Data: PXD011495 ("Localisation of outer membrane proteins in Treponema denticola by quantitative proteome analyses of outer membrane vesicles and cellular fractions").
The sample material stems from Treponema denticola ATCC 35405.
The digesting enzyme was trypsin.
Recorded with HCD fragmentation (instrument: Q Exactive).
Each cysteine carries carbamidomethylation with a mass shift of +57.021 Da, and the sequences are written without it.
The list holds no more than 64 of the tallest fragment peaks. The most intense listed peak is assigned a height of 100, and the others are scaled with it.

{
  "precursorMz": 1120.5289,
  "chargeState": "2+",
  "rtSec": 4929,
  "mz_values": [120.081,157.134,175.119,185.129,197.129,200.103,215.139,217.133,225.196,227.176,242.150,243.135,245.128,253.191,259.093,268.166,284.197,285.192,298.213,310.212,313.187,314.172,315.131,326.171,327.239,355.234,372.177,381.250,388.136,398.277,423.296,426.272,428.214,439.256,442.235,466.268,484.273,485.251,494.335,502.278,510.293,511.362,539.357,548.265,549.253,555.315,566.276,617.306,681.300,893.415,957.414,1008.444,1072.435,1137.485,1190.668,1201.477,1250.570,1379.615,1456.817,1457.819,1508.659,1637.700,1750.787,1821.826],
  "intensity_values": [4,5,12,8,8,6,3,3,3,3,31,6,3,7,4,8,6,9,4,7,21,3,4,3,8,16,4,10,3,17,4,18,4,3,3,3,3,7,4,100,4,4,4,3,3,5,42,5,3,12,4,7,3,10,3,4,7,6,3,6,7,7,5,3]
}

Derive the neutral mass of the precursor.
(m/z − 1.00728) × 2 = 2239.043 Da.

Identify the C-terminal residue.
Arginine (R)

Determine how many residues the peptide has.
The peptide has 19 residues.

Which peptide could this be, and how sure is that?
AGLLALEEEIEDFEDPFM[Oxidation]R - very strong

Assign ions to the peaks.
F immonium (120.081) | y1 (175.119) | b3 (242.150) | int GLL (284.197) | int LLA (298.213) | int ALE (314.172) | a4 (327.239) | b4 (355.234) | int LEE (372.177) | int EEE (388.136) | a5 (398.277) | b5 (426.272) | y4-64 (502.278) | a6 (511.362) | b6 (539.357) | y4-18 (548.265) | y4-17 (549.253) | y4 (566.276) | y5-64 (617.306) | y5 (681.300) | y7-64 (893.415) | y7 (957.414) | y8-64 (1008.444) | y8 (1072.435) | y9-64 (1137.485) | y9 (1201.477) | y10-64 (1250.570) | y11-64 (1379.615) | y12-64 (1508.659) | y13-64 (1637.700) | y14-64 (1750.787) | y15-64 (1821.826)

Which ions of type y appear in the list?
y1, y4, y5, y7, y8 and y9.

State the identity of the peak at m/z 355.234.
The ion b4 gives the peak at m/z 355.234; it corresponds to the first 4 residues (AGLL), charge 1+.

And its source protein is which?
Motility protein A (motA, F7IWN1), residues 90 to 108.

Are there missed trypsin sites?
Missed cleavages: none.